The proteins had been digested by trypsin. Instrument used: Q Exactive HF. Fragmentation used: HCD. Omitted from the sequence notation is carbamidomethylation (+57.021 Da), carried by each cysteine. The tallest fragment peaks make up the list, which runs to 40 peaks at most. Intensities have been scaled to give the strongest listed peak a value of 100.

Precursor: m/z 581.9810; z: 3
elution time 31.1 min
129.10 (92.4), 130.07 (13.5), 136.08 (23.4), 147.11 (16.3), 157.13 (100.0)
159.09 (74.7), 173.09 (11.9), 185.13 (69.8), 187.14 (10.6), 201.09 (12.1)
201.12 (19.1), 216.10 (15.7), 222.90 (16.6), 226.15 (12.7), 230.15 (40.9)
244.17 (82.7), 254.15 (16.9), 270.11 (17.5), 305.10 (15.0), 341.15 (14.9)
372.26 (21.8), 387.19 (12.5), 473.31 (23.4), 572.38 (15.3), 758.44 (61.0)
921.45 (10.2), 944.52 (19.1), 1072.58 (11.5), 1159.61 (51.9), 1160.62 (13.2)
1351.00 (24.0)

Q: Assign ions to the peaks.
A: 147.11 [y1] | 244.17 [y2] | 372.26 [y3] | 473.31 [y4] | 572.38 [y5] | 758.44 [y7] | 944.52 [y8] | 1072.58 [y9] | 1159.61 [y10] | 185.13 [b2] | 129.10 [y1-H2O] | 226.15 [y2-H2O] | 157.13 [a2] | 173.09 [AE-CO internal] | 201.09 [AE internal] | 201.12 [IS internal] | 216.10 [SQ internal] | 230.15 [TK internal] | 387.19 [GEVT internal] | 159.09 [immonium W]

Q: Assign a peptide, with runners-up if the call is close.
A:
- IAEGTISQWGEVTKPK (confidence 0.99)

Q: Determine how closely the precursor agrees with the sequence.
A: The m/z should be 581.9807 in theory, so the error is +0.5 ppm.

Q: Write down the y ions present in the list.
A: y1, y2, y3, y4, y5, y7, y8, y9 and y10.

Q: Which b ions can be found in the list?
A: b2.

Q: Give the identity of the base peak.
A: Identity of m/z 157.13: a2 - the first 2 residues (IA), charge 1+, minus CO.